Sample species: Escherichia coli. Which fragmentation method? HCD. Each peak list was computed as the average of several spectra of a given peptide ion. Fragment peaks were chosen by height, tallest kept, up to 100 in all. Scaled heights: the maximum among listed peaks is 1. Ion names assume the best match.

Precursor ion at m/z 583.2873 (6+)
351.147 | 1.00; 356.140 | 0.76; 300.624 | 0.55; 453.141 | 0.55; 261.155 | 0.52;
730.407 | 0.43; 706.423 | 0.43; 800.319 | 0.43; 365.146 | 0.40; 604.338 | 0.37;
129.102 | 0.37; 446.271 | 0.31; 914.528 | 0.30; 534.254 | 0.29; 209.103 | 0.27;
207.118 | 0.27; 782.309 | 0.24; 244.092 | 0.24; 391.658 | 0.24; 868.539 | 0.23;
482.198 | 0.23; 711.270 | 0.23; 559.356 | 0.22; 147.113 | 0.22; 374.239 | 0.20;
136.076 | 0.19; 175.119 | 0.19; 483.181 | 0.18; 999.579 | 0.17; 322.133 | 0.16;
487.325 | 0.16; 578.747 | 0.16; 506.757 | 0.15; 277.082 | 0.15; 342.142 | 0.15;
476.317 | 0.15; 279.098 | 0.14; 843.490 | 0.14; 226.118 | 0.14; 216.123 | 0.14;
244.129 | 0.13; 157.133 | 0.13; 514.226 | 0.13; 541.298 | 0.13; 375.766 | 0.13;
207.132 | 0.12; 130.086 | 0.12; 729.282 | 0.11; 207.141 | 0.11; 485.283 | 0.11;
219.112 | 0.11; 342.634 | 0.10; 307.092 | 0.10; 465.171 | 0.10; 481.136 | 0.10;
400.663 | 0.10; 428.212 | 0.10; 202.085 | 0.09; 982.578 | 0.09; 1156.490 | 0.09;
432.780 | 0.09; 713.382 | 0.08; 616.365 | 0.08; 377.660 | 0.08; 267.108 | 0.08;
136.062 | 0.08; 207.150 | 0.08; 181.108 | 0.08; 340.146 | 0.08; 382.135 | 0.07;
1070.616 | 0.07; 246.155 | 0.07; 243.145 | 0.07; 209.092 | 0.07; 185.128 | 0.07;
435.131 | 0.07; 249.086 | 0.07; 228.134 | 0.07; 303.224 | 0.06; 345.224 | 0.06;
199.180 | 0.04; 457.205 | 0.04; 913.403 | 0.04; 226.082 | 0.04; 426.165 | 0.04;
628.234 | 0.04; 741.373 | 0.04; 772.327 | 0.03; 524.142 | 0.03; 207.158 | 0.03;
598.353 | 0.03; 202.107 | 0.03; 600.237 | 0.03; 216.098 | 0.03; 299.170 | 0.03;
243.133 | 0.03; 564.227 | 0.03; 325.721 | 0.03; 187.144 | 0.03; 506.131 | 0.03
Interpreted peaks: y1+ 147.113, y2+ 261.155, y3+ 374.239, y4+ 487.325, y5+ 616.365, y6+ 730.407, y7+ 843.490, y8+ 914.528, y1-H2O+ 129.102, y1-NH3+ 130.086, y2-H2O+ 243.145, y2-NH3+ 244.129, y5-H2O+ 598.353, y6-NH3+ 713.382, Y immonium 136.076
Candidate sequences:
1. VADATINT[Phospho]PNGVLVASGKHEDM[Oxidation]YTAINELINK - 0.50
2. VADAT[Phospho]INTPNGVLVASGKHEDM[Oxidation]YTAINELINK - 0.20
3. VADATINTPNGVLVASGKHEDM[Oxidation]Y[Phospho]TAINELINK - 0.15
From protein: Ribosome-associated inhibitor A (raiA, P0AD49)
Residues: 49-80
Protein's organism: Escherichia coli